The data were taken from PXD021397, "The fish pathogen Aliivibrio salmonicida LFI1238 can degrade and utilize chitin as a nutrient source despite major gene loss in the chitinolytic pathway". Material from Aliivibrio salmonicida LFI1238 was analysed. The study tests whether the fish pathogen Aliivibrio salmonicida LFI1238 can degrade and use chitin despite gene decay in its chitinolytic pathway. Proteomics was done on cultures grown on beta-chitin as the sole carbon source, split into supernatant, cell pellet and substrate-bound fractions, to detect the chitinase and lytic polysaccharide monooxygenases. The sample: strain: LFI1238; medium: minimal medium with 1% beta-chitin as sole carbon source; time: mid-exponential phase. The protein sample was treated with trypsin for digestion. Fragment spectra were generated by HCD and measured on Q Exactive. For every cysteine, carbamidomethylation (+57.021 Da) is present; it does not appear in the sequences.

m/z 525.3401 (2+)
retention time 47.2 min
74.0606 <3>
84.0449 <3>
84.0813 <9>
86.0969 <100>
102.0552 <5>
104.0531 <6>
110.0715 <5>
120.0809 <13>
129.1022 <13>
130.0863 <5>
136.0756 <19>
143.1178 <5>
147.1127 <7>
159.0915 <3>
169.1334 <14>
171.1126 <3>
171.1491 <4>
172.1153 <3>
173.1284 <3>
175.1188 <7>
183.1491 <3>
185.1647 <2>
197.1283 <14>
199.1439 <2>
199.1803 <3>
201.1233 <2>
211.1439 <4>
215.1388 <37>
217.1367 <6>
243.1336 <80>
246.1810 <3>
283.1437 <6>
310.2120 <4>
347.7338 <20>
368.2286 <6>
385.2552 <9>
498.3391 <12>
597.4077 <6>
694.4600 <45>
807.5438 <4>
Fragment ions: y1 at 175.1188, y3 at 385.2552, y4 at 498.3391, y5 at 597.4077, y6 at 694.4600, y6^2+ at 347.7338, y7 at 807.5438, b2 at 243.1336, y3-NH3 at 368.2286, a2 at 215.1388, PV-CO internal at 169.1334, IP-CO internal at 183.1491, PV internal at 197.1283, IP internal at 211.1439, IPV internal at 310.2120, E-H2O immonium at 84.0449, L/I immonium at 86.0969, E immonium at 102.0552
Matches:
* IEIPVLPLR [secure, 99%]
Matched intensity: 75%; Backbone bonds with an ion: 6 of 8; From protein: Lon protease (lon, B6EHK6); Position in protein: 9-17; Species: Aliivibrio salmonicida; Stretches of unproven order: I1-E2, P7-L8